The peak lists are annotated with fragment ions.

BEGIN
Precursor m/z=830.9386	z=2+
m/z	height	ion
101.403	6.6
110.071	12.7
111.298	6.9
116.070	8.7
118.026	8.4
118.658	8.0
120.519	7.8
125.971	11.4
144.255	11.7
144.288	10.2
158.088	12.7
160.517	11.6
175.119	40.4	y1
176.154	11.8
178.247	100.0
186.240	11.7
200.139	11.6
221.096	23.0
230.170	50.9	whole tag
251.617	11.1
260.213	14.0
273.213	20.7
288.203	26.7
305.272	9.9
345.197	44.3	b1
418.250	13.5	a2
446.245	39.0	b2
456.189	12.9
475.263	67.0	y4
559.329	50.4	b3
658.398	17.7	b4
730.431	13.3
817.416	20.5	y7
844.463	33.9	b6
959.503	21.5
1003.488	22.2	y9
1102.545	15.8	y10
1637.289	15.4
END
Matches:
* (tmt)-DTLVADNLDQATR, 0.99
Error: -0.3 ppm
Intensity explained: 50%
Bond coverage: 7 of 12
Organism: Homo sapiens
Measured neutral mass: 1659.863 Da

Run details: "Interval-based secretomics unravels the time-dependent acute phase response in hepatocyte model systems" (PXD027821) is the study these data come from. Derived from Homo sapiens. Sample conditions: material: secretome (cell culture supernatant). Enzymatic digestion was performed using trypsin. Measured on Q Exactive.